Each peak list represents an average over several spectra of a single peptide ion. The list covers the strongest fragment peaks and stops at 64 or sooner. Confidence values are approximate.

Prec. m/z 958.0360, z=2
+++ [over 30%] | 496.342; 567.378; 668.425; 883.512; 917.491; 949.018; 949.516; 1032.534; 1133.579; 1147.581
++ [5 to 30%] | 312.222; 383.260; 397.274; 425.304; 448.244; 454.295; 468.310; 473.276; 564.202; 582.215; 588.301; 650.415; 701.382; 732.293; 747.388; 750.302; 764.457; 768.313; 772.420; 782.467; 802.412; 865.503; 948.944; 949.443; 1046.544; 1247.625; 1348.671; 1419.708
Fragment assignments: 473.276 is y4 | 588.301 is y5 +D | 701.382 is y6 +L | 772.420 is y7 +A | 1032.534 is y9 +PY | 1133.579 is y10 +T | 1247.625 is y11 +N | 1348.671 is y12 +T | 1419.708 is y13 +A | 802.412 is y15++ +LA | 312.222 is b3 +VLV | 425.304 is b4 +L | 496.342 is b5 +A | 567.378 is b6 +A | 668.425 is b7 +T | 782.467 is b8 +N | 883.512 is b9 +T | 650.415 is b7-H2O | 764.457 is b8-H2O | 865.503 is b9-H2O | 949.018 is parent-H2O++ | 949.516 is parent-NH3++ | 397.274 is int. LVLA
What it could be:
1. VLVLAATNTPYALDQAVR - 99%
PTMs: none; Chemical formula: C86H143N23O26; Theoretical neutral mass: 1914.0575 Da; Bond coverage: 11 of 17

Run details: Sample from Zea mays. Which fragmentation method? CID.